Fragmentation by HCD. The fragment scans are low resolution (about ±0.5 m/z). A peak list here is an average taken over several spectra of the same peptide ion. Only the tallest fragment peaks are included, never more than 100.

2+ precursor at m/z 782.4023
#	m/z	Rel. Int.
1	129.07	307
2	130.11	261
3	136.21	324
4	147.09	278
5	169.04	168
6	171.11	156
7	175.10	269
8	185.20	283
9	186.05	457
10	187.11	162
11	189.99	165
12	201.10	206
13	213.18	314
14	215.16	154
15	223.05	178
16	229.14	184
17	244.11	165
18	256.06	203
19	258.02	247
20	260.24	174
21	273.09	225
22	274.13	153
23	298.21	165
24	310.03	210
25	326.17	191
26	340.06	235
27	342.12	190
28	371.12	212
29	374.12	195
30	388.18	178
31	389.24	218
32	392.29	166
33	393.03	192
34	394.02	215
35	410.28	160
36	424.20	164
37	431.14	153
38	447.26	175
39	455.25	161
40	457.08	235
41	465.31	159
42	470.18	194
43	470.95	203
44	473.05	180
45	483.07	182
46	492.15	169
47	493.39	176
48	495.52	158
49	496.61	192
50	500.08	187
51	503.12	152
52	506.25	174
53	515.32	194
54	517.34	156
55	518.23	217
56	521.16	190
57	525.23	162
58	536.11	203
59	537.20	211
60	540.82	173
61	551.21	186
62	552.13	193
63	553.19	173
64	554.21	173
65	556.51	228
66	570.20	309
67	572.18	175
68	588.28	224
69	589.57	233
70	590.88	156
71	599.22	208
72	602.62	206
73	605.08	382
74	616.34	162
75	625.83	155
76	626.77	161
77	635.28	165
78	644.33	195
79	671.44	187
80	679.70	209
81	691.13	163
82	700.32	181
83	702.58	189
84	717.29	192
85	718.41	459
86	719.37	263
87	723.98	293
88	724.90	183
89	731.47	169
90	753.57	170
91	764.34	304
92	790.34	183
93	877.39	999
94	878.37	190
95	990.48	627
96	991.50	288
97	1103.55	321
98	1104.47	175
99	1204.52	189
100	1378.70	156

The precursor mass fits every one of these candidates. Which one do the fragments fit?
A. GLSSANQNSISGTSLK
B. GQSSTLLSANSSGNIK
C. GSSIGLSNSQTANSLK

Choose B, GQSSTLLSANSSGNIK. A count of matched b and y ions gives 6 for A, 19 for B and 7 for C.

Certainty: 0.99
Assigned peaks: 147.09 y1, 260.24 y2, 374.12 y3, 431.14 y4, 518.23 y5, 719.37 y7, 790.34 y8, 877.39 y9, 990.48 y10, 1103.55 y11, 1204.52 y12, 1378.70 y14, 186.05 b2, 273.09 b3, 129.07 y1-H2O, 588.28 y6-NH3, 169.04 b2-NH3, 256.06 b3-NH3, 342.12 b4-H2O, 878.37 y9 isotope, 991.50 y10 isotope, 1104.47 y11 isotope